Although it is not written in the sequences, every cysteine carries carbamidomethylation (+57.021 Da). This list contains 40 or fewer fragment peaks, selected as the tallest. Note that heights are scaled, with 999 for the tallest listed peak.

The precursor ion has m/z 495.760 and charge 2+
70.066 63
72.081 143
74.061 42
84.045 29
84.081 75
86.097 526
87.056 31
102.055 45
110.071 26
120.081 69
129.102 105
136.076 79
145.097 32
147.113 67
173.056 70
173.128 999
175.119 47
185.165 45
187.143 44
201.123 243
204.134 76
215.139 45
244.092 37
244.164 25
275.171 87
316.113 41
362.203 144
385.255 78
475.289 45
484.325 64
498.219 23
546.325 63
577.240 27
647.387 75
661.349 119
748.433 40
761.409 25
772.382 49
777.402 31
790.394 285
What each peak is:
m/z 147.113: y1
m/z 204.134: y2
m/z 275.171: y3
m/z 362.203: y4
m/z 475.289: y5
m/z 546.325: y6
m/z 661.349: y7
m/z 790.394: y8
m/z 201.123: b2
m/z 129.102: y1-H2O
m/z 772.382: y8-H2O
m/z 498.219: b5-H2O
m/z 173.128: a2
m/z 316.113: int EDA
m/z 84.045: E-H2O immonium
m/z 84.081: K-NH3 immonium
m/z 86.097: L/I immonium
m/z 102.055: E immonium
Peptide: SLEDALSAGK (prob. 99%)
Chemical formula: C41H71N11O17; Monoisotopic mass: 989.5029 Da; Intensity explained: 73%; Backbone bonds with an ion: 8 of 9; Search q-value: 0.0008; Organism: Pseudoramibacter alactolyticus; Measured neutral mass: 989.505 Da; Order not fixed by the main ion series: S1-L2

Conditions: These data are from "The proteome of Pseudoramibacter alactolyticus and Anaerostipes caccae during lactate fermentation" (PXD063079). Species listed for the study: Anaerostipes caccae and Pseudoramibacter alactolyticus. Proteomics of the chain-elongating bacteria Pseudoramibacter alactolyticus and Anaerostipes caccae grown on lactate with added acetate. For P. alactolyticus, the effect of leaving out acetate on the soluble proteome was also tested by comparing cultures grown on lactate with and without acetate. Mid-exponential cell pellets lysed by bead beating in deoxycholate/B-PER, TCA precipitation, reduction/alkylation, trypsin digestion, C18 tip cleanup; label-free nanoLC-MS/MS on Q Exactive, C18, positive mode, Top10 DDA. Sample details: material: cells; time: mid-exponential phase. Proteins were digested with trypsin. Acquisition details: instrument Q Exactive, fragmentation HCD.